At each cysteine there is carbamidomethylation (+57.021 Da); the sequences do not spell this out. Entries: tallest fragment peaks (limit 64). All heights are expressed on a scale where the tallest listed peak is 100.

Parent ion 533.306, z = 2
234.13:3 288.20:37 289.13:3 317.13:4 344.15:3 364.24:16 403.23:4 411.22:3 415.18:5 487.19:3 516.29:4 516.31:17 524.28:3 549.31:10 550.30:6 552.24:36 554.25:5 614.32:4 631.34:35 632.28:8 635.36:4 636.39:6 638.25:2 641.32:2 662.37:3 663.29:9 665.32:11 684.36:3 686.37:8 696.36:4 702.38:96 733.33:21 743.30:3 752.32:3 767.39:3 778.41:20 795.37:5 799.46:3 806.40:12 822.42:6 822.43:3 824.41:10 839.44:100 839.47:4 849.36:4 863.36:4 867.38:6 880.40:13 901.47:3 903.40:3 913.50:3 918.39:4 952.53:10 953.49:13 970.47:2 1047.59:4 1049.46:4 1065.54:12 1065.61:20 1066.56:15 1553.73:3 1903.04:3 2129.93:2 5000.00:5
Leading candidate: LIHADLDIR, near certain, 99%
Modifications: none
Formula: C47H80N14O14
Calculated mass: 1064.5978 Da
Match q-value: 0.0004
Order not fixed by the main ion series: I8-R9
Matched peaks:
m/z 839.44: y7
m/z 702.38: y6
m/z 288.20: y2
m/z 631.34: y5
m/z 1065.61: p
m/z 778.41: b7
m/z 516.31: y4
m/z 364.24: b3
m/z 952.53: y8
m/z 550.30: b5
m/z 822.42: y7-NH3
m/z 415.18: int(ADLD)
m/z 403.23: y3
m/z 614.32: y5-NH3
m/z 344.15: int(DLD)
m/z 411.22: y7-H2O^2

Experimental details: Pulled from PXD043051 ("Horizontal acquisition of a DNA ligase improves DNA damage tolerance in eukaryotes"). organism=Adineta vaga. Conditions of this sample: material: whole animal soluble protein extract. Digestion: trypsin. The experiment used timsTOF Pro as its mass spectrometer.